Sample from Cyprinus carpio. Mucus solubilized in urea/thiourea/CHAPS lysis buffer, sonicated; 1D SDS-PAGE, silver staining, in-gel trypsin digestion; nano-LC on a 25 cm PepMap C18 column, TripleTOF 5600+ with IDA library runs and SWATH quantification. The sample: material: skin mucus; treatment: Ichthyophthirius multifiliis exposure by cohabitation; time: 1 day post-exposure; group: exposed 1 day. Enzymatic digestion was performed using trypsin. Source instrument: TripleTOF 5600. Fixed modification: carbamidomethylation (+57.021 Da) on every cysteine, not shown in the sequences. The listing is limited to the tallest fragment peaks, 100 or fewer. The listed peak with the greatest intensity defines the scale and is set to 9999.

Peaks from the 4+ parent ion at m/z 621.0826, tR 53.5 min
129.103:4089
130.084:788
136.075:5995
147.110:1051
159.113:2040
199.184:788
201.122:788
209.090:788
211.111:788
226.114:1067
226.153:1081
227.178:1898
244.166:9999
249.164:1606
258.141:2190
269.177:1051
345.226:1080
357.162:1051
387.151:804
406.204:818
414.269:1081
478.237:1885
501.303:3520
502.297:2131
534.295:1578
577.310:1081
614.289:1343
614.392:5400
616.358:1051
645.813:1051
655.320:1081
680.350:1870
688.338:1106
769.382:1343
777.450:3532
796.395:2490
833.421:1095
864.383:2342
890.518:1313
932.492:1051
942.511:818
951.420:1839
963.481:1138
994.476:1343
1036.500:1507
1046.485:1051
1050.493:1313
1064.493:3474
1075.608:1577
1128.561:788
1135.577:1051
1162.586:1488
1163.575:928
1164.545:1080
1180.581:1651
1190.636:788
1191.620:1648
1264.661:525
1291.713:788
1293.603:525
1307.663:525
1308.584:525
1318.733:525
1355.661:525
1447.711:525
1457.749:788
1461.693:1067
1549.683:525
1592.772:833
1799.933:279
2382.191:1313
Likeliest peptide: VSYARPSSDSIKDANLYISGLPK
Reliability: 0.99
Other candidates: nothing close
Elemental formula: C110H177N29O36; Calculated mass: 2480.2911 Da; Error: +4.1 ppm; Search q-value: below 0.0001; Precursor neutral mass: 2480.301 Da; Stretches of unproven order: S2-R5, P6-S10, A14-N15, G20-L21, P22-K23
Annotated peaks: 244.166 [y2], 136.075 [immonium Y], 614.392 [y6], 129.103 [y1-18], 777.450 [y7], 501.303 [y5], 796.395 [b15^2], 159.113 [a2], 478.237 [int(SYAR)], 1191.620 [y22^2], 1075.608 [y10], 890.518 [y8], 1050.493 [b10], 2382.191 [y22], 226.153 [y2-18], 414.269 [y4], 577.310 [b5], 1135.577 [a11], 1163.575 [b11], 387.151 [int(PSSD)], 201.122 [int(SI)], 1190.636 [y11], 1318.733 [y12]